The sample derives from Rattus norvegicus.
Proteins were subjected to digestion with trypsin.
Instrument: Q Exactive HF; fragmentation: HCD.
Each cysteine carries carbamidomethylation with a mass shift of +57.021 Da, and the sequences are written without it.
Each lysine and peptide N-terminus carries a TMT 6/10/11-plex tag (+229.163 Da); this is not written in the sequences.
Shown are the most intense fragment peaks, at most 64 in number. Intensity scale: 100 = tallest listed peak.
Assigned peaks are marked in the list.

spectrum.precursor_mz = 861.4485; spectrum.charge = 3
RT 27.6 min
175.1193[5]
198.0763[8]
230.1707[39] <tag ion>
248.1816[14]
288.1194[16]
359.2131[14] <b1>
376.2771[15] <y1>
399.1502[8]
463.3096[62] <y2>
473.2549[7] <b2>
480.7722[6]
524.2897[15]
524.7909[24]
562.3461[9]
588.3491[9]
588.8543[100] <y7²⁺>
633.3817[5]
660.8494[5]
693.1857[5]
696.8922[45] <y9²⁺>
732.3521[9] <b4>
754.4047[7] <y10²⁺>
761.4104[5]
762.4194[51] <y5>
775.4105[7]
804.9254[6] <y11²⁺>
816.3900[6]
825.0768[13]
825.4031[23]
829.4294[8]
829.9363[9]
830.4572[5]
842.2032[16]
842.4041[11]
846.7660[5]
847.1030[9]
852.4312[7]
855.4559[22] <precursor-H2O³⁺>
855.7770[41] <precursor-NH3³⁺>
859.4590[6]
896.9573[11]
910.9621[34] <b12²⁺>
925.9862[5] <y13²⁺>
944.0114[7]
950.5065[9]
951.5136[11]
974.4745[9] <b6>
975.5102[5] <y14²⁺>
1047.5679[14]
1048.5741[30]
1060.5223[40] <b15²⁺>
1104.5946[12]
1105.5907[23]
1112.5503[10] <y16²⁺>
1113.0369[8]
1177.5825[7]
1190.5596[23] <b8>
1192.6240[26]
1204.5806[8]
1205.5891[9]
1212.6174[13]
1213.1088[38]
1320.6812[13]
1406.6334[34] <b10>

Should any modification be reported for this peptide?
No, nothing to report.

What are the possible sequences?
ENCVELTDTDGKPSDSK
Confidence: secure, 99%
Lower-ranked matches: none found

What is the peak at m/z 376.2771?
At m/z 376.2771: y1, corresponding to the last residue (K), charge 1+.

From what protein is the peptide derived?
Zinc finger, DBF-type containing 2 (Zdbf2, D4A582), residues 1085 to 1101.

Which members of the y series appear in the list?
y1, y2, y5, y7, y9, y10, y11, y13, y14 and y16.

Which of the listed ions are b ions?
b1, b2, b4, b6, b8, b10, b12 and b15.